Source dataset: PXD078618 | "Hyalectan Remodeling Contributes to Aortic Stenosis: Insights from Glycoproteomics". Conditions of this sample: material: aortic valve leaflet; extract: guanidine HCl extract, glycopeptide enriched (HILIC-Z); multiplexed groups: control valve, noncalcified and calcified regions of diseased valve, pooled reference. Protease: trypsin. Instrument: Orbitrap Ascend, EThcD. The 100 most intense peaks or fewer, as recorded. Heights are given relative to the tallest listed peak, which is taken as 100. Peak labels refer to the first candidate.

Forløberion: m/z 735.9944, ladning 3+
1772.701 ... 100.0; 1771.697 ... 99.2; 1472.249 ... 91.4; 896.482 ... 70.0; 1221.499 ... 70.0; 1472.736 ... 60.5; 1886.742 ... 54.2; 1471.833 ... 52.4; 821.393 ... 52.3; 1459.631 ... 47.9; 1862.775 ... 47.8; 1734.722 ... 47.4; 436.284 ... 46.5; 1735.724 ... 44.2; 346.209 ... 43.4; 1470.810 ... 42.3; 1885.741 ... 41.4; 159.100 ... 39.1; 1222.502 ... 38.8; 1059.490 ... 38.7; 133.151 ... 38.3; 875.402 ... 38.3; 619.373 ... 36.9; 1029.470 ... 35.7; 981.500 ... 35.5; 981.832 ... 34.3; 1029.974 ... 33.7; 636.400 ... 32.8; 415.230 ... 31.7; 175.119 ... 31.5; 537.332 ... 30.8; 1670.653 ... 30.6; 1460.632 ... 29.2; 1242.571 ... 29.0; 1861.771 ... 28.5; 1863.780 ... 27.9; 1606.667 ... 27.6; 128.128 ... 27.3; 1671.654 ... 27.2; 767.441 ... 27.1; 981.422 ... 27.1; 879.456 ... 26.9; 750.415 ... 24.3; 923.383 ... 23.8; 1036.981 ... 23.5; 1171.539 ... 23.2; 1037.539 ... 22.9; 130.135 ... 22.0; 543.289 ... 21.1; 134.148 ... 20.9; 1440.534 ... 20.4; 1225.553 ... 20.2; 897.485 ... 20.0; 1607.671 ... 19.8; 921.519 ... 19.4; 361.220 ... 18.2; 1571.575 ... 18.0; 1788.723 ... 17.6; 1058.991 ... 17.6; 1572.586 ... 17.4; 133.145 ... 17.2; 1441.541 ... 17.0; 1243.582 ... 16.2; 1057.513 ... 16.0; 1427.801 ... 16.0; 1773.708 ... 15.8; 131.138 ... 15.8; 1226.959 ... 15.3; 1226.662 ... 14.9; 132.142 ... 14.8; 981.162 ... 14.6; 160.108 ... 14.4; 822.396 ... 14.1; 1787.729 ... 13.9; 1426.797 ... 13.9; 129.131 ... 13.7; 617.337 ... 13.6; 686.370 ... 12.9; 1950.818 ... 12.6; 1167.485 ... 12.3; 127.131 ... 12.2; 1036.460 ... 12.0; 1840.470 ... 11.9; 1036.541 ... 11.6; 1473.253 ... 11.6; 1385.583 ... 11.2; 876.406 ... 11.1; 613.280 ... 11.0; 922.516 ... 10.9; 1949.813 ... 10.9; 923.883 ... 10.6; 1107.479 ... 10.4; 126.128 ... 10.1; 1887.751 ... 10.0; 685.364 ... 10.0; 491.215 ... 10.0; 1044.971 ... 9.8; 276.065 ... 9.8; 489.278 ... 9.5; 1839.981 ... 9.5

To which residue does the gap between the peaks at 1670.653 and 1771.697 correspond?
gap=101.044; residue=threonine (T); residue mass=101.048

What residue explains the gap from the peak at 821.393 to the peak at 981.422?
Subtraction gives 160.029, which matches the residue mass of cysteine (C) with carbamidomethylation (160.031).

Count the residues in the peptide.
Peptide length = 16 residues.

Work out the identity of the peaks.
[(126.128, "reporter"), (127.131, "reporter"), (128.128, "reporter"), (129.131, "reporter"), (130.135, "reporter"), (131.138, "reporter"), (132.142, "reporter"), (133.145, "reporter"), (133.151, "reporter"), (134.148, "reporter"), (159.100, "z1"), (175.119, "y1"), (276.065, "int(C(+57.02)D)"), (346.209, "z3+H"), (361.220, "y3"), (436.284, "c1"), (489.278, "y4"), (491.215, "y8 2+"), (537.332, "c2"), (617.337, "y5"), (619.373, "b3"), (636.400, "c3"), (750.415, "b4"), (767.441, "c4"), (821.393, "y7"), (822.396, "y7 iso1"), (879.456, "b5"), (896.482, "c5"), (897.485, "c5 iso1"), (981.422, "y8"), (1167.485, "y10"), (1171.539, "c7"), (1225.553, "b8"), (1242.571, "c8"), (1243.582, "c8 iso1"), (1385.583, "b9"), (1440.534, "z12"), (1441.541, "z12+H"), (1459.631, "c10"), (1460.632, "c10 iso1"), (1571.575, "z13"), (1572.586, "z13+H"), (1606.667, "c11"), (1607.671, "c11 iso1"), (1670.653, "z14"), (1671.654, "z14+H"), (1734.722, "c12"), (1735.724, "c12 iso1"), (1771.697, "z15"), (1772.701, "z15+H"), (1773.708, "z15+H iso1"), (1787.729, "y15"), (1788.723, "y15 iso1"), (1861.771, "c13-H"), (1862.775, "c13"), (1863.780, "c13 iso1"), (1949.813, "c14"), (1950.818, "c14 iso1")]

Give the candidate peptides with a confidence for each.
(+304.21)-NTVMEC(+57.02)DAC(+57.02)GM(+15.99)QQSVR (prob. 99%)

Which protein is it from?
Cartilage oligomeric matrix protein (COMP, P49747), residues 64 to 79.

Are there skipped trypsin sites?
None present.

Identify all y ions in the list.
y1, y3, y4, y5, y7, y8, y10 and y15.